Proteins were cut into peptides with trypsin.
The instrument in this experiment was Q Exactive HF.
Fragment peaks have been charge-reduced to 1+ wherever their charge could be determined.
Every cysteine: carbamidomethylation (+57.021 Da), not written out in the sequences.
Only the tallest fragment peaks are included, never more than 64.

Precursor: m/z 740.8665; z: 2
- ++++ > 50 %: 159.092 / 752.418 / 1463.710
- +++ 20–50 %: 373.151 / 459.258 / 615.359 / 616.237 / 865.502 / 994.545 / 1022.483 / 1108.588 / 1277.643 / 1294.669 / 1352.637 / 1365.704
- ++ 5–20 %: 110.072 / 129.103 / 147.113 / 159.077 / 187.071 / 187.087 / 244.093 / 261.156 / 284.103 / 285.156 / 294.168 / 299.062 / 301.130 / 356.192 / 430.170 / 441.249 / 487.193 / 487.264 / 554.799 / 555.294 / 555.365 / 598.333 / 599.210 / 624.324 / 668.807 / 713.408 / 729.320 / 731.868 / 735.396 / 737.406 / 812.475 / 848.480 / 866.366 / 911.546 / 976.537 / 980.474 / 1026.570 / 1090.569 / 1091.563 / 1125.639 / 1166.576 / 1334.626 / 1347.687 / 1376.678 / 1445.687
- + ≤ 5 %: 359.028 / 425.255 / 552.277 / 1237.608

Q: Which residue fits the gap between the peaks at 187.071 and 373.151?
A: The residue matching the gap of 186.080 is tryptophan (W), residue mass 186.079.

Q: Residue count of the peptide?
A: A total of 12 residues.

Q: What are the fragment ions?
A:
* 159.09 = imm. W
* 752.42 = y6
* 615.36 = y5
* 1108.59 = y9
* 459.26 = y4
* 1294.67 = y10
* 865.50 = y7
* 1022.48 = b8
* 616.24 = b5
* 994.55 = y8
* 1365.70 = y11
* 1277.64 = y10-NH3
* 373.15 = b3
* 1334.63 = b11
* 554.80 = y9(2+)
* 731.87 = p-H2O(2+)
* 301.13 = WN internal
* 244.09 = NE internal
* 487.19 = b4
* 430.17 = WNE internal
* 261.16 = y2
* 1091.56 = y9-NH3
* 129.10 = y1-H2O
* 1090.57 = y9-H2O
* 598.33 = y5-NH3
* 159.08 = a2
* 599.21 = b5-NH3
* 735.40 = y6-NH3
* 1347.69 = y11-H2O
* 976.54 = y8-H2O
* 187.07 = b2
* 110.07 = imm. H
* 729.32 = b6
* 294.17 = HR internal
* 147.11 = y1
* 441.25 = y4-H2O
* 848.48 = y7-NH3

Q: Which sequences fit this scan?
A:
- DAWNEIHRPTNK	very high, 99%